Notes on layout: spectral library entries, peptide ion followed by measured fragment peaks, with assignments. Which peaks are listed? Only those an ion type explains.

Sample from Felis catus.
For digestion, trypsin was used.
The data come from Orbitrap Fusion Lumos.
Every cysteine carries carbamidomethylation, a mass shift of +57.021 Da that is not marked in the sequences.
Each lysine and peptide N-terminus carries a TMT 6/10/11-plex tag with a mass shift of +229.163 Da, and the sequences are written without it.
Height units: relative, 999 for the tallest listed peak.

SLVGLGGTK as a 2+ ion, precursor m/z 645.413
230.170 999 whole tag
317.202 318 b1
376.276 462 y1
402.292 81 a2
430.287 474 b2
529.355 287 b3
534.347 78 y3
586.376 207 b4
591.368 386 y4
636.410 138 p-H2O++
671.467 78 a5
699.461 142 b5
704.453 111 y5
756.484 116 b6
761.473 638 y6
860.543 269 y7
973.625 184 y8
Estimated confidence: 0.99

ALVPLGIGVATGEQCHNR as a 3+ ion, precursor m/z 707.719
110.071 123 imm H
175.118 61 y1
230.170 282 whole tag
268.166 61 PLG internal
301.207 59 b1
414.292 186 b2
426.221 54 y3
450.692 64 y7++
501.215 98 y8++
513.360 999 b3
536.734 123 y9++
586.258 60 y4
714.313 117 y5
723.497 175 b5
780.518 845 b6
843.350 119 y6
893.603 116 b7
900.375 328 y7
950.624 350 b8
1001.422 480 y8
1054.453 53 y9-H2O
1055.430 58 y9-NH3
1072.459 529 y9
1171.530 105 y10
1228.548 317 y11
1398.649 62 y13
Estimated confidence: 0.99

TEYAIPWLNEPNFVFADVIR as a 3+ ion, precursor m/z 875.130
120.081 145 imm F
136.076 60 imm Y
159.091 67 imm W
175.119 90 y1
211.143 72 IP internal
230.170 117 whole tag
256.145 119 PW-CO internal
284.139 168 PW internal
359.170 107 PNF internal
387.271 150 y3
460.262 78 b2
623.325 172 b3
694.361 639 b4
720.405 163 y6
779.456 133 a5
807.445 999 b5
819.477 120 y7
1090.582 117 b7
1177.636 729 y10
1420.724 228 y12
Estimated confidence: 0.99